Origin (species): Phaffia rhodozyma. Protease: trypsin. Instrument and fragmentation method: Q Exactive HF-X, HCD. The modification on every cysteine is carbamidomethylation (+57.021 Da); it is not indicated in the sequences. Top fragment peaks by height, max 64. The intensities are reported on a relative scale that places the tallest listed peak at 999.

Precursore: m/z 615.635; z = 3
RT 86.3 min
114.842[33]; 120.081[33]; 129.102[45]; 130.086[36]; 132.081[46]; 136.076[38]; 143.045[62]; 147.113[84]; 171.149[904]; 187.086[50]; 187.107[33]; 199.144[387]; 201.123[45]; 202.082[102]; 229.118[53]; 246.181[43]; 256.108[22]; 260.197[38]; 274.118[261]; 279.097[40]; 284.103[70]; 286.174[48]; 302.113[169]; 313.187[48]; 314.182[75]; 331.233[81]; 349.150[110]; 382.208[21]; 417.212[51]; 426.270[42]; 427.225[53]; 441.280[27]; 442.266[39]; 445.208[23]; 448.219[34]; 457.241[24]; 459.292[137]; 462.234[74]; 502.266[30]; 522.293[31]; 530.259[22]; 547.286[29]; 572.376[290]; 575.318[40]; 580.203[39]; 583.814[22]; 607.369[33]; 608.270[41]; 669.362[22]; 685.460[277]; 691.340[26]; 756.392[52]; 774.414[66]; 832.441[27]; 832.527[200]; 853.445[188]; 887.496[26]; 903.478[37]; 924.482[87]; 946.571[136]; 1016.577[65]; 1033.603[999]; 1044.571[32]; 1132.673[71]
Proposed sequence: DWYDVK(+114.04)APSFFEVK
How sure: 99%
PTMs: a diglycine remnant of ubiquitin on K6 | Calculated monoisotopic mass: 1843.8781 Da | Share of listed intensity explained: 20% | Bond coverage: 10 of 13 | Protein match: Small ribosomal subunit protein eS1 (RPS1, A0A0F7SNW6) | Protein's organism: Phaffia rhodozyma | Order not fixed by the main ion series: D1-W2, Y3-D4, F11-E12
Fragment matches: 147.113: y1, 246.181: y2, 522.293: y4, 669.362: y5, 756.392: y6, 853.445: y7, 427.225: y7++, 924.482: y8, 583.814: y9++, 302.113: b2, 580.203: b4, 129.102: y1-H2O, 130.086: y1-NH3, 284.103: b2-H2O, 274.118: a2, 120.081: Imm-F, 136.076: Imm-Y